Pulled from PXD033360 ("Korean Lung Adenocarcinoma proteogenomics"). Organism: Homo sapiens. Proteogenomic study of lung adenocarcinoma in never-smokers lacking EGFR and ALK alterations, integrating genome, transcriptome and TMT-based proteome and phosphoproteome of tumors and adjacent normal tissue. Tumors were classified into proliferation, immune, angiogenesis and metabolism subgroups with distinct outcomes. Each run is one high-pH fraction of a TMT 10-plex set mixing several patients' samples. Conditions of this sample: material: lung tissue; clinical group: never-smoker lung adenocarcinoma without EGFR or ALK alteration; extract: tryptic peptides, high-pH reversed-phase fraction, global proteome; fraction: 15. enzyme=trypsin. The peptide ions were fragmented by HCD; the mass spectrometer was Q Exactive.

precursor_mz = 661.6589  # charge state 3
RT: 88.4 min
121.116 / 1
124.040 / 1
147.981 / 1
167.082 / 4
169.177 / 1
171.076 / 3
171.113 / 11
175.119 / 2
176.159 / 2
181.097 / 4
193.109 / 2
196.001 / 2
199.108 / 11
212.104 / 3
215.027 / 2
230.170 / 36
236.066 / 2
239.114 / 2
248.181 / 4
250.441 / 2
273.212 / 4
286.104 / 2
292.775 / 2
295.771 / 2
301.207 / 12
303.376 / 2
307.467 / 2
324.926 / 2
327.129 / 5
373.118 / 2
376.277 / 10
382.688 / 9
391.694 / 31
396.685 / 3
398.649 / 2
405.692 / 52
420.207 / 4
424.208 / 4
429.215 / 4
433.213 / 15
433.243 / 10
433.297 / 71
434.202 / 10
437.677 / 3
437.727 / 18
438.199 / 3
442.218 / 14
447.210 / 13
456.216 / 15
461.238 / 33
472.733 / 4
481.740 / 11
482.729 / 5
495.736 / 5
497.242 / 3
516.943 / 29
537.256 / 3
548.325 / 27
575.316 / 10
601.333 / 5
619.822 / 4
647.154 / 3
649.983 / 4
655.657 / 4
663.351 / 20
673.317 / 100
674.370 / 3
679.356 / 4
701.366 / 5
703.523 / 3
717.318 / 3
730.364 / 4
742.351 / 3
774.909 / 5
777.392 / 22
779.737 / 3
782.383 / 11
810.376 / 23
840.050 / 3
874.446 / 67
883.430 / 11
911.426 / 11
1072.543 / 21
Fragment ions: 376.277 = y1 | 433.297 = y2 | 548.325 = y3 | 663.351 = y4 | 777.392 = y5 | 874.446 = y6 | 437.727 = y6^2 | 1072.543 = y8 | 301.207 = b1 | 461.238 = b2 | 673.317 = b4 | 810.376 = b5 | 405.692 = b5^2 | 911.426 = b6 | 456.216 = b6^2 | 429.215 = y6-17^2 | 396.685 = b5-18^2 | 447.210 = b6-18^2 | 495.736 = b7-18^2 | 273.212 = a1 | 433.243 = a2 | 782.383 = a5 | 883.430 = a6 | 655.657 = prec-18^3 | 171.113 = int TP-28 | 181.097 = int TP-18 | 199.108 = int TP | 212.104 = int PN | 239.114 = int HT | 327.129 = int PND | 373.118 = int C[+57.0215]PD | 230.170 = whole tag
Peptide call: [+229.1629]-AC[+57.0215]PDHTPTPNDDGK[+229.1629]
Confidence in the match: almost certain
PTMs: a TMT 6/10/11-plex tag on the N-terminus, carbamidomethylation on C2 and a TMT 6/10/11-plex tag on K14 | Calculated mass: 1981.9569 Da | Matched intensity: 71% | Measured neutral mass: 1981.955 Da | Peptide ends: one end was not made by the enzyme